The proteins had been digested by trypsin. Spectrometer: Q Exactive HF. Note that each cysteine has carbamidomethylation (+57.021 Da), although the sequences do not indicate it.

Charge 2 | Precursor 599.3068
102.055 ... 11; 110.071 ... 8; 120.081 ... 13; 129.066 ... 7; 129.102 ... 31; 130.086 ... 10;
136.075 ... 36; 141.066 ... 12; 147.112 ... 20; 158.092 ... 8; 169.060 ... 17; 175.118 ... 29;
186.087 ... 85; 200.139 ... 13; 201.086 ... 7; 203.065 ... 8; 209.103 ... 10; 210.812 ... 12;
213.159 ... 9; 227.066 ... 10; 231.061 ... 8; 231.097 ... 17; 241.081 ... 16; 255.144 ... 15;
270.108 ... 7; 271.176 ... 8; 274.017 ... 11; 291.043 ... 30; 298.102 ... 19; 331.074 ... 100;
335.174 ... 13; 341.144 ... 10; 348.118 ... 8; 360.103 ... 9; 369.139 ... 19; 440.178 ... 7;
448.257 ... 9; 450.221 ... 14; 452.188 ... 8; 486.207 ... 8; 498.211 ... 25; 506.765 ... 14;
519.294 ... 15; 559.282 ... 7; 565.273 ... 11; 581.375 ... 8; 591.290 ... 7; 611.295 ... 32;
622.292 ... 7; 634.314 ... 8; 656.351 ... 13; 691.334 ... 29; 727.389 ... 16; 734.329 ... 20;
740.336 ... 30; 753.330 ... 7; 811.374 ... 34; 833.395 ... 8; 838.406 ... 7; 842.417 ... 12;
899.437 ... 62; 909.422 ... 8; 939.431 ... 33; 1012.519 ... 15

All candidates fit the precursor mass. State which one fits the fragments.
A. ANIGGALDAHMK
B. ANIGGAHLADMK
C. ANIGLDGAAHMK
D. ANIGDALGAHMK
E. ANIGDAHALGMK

Candidate E: ANIGDAHALGMK. Matched b and y ions by option: 7 for A, 7 for B, 7 for C, 9 for D and 12 for E.

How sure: 0.99
Assignments: 147.112 = y1, 335.174 = y3, 448.257 = y4, 519.294 = y5, 656.351 = y6, 727.389 = y7, 842.417 = y8, 899.437 = y9, 450.221 = y9 2+, 1012.519 = y10, 506.765 = y10 2+, 186.087 = b2, 129.102 = y1-H2O, 130.086 = y1-NH3, 169.060 = b2-NH3, 158.092 = a2, 271.176 = a3, 110.071 = H immonium